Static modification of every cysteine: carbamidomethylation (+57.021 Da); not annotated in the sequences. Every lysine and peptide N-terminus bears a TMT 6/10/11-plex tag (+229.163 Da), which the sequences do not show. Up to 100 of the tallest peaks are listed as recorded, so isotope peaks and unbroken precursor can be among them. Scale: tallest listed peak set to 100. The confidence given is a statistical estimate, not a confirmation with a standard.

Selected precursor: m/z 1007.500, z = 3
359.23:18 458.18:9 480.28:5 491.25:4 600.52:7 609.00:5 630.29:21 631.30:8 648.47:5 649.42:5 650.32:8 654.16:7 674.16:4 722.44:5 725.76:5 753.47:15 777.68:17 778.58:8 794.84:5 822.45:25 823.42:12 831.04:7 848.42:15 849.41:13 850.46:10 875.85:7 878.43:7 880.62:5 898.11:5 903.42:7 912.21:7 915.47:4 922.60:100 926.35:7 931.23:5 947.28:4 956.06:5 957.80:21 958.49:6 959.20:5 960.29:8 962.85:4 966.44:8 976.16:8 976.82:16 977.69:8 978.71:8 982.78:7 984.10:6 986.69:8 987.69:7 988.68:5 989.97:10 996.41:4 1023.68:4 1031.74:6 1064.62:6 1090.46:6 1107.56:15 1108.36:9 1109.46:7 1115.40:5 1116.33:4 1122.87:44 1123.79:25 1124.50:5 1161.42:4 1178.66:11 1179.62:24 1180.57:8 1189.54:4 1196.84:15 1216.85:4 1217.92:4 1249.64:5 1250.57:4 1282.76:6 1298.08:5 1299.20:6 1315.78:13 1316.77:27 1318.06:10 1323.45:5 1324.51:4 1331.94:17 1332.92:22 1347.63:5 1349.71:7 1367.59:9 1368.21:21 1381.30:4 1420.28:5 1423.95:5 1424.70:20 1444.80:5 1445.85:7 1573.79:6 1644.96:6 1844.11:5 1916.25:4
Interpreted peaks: 359.23 is y3, 458.18 is y4, 630.29 is y6, 777.68 is y7, 848.42 is y8, 976.82 is y9, 1107.56 is y10, 1178.66 is y11, 1249.64 is y12, 491.25 is b3, 753.47 is b5, 1216.85 is b9, 1315.78 is b10, 1444.80 is b11, 957.80 is b16++, 1122.87 is b19++, 1331.94 is b23++, 1423.95 is b25++, 958.49 is y9-H2O, 822.45 is b13++ or b6-H2O, 1367.59 is y25++ or b24++, 631.30 is y6 M+1, 778.58 is y7 M+1, 977.69 is y9 M+1, 1108.36 is y10 M+1, 1250.57 is y12 M+1
First choice: GFGYVSFQTVEQAQAAMQAM(+15.99)N(+0.98)GVAIR - good, 90%
Elemental formula: C129[13C]4H207N34[15N]O41S2
Theoretical neutral mass: 3019.4735 Da
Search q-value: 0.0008
Observed mass: 3019.478 Da
Order taken from the database: G1-G3, Y4-V5, S6-T9, Q12-Q14, N21-G22, A24-I25

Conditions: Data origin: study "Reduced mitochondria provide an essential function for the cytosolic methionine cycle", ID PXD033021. The sample originates from Paratrimastix pyriformis. Experimental condition: material: cells; tmt channels: differential centrifugation subcellular fractions (LOPIT). Protease for the digest: trypsin. Acquired on Orbitrap Fusion with CID. Fragment tolerance: 0.5 m/z.